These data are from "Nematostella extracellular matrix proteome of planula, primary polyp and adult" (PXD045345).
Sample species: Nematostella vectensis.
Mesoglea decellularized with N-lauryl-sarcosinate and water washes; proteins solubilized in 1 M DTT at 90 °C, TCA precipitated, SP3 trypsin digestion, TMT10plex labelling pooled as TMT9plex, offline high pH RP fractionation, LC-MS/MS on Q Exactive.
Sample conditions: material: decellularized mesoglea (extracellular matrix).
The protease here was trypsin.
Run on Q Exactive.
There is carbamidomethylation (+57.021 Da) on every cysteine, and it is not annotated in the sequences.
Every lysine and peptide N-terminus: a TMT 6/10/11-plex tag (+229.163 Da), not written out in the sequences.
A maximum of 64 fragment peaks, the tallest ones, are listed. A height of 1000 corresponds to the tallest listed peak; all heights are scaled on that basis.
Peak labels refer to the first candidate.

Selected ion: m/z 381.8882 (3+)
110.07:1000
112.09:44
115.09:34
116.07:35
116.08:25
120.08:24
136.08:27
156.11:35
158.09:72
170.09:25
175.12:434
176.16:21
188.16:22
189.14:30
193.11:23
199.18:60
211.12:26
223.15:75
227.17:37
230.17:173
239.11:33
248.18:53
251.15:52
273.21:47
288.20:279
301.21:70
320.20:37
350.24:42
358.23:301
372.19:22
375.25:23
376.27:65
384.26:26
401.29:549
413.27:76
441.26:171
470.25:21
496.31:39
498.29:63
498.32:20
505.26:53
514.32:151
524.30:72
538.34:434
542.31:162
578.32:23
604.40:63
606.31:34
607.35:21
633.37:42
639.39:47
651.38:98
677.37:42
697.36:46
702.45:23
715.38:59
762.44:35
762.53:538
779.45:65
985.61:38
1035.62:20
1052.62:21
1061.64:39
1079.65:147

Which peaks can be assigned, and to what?
y_1 175.12, y_2 288.20, y_3 401.29, y_4 538.34, y_5 639.39, y_5^2 320.20, b_1 301.21, b_2 358.23, b_3 505.26, b_4 606.31, b_5^2 372.19, y_1-NH3 158.09, y_3-NH3 384.26, y_7-CH4SO 779.45, b_3-CH4SO 441.26, b_4-CH4SO 542.31, a_1 273.21, a_4 578.32, internal IL-CO 199.18, internal TH-CO 211.12, internal HI-CO 223.15, internal IL 227.17, internal TH 239.11, internal HI 251.15, Imm-H 110.07, Imm-R-NH3 112.09, whole tag 230.17

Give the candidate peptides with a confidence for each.
AGM(ox)THILR
Reliability: near certain, 99%
Other possibilities: none

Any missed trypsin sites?
The peptide contains none.

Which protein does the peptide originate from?
60S ribosomal protein L3 (NEMVEDRAFT_v1g237519, A7SU78), residues 51 to 58; the same sequence is also encoded elsewhere (other genes: 1).

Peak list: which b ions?
b1, b2, b3, b4 and b5.

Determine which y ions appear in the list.
y1, y2, y3, y4 and y5.